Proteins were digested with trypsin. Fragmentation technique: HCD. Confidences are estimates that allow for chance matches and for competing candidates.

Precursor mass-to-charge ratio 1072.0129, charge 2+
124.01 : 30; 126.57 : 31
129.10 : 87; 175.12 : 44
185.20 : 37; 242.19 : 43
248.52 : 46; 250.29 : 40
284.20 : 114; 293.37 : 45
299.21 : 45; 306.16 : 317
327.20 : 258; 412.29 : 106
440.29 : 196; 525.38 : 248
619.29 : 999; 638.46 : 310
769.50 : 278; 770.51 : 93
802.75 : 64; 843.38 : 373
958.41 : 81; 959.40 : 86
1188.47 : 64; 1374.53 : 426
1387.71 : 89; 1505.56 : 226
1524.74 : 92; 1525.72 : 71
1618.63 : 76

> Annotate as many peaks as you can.
y1 175.12, y2 306.16, y5 619.29, y7 843.38, y8 958.41, y10 1188.47, y12 1374.53, y13 1505.56, y14 1618.63, b2 242.19, b3 299.21, b4 412.29, b5 525.38, b6 638.46, b7 769.50, b14 1524.74, int. GII 284.20

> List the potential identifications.
LKGIIIMGEDDDSHPSEMR
Reliability: 99%

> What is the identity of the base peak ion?
m/z 619.29 represents y5, namely the last 5 residues (PSEMR), charge 1+.

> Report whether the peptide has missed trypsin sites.
1 found, after K2.

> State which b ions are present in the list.
b2, b3, b4, b5, b6, b7 and b14.

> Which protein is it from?
PITH domain-containing protein 1 (PITHD1, Q9GZP4), residues 88 to 106.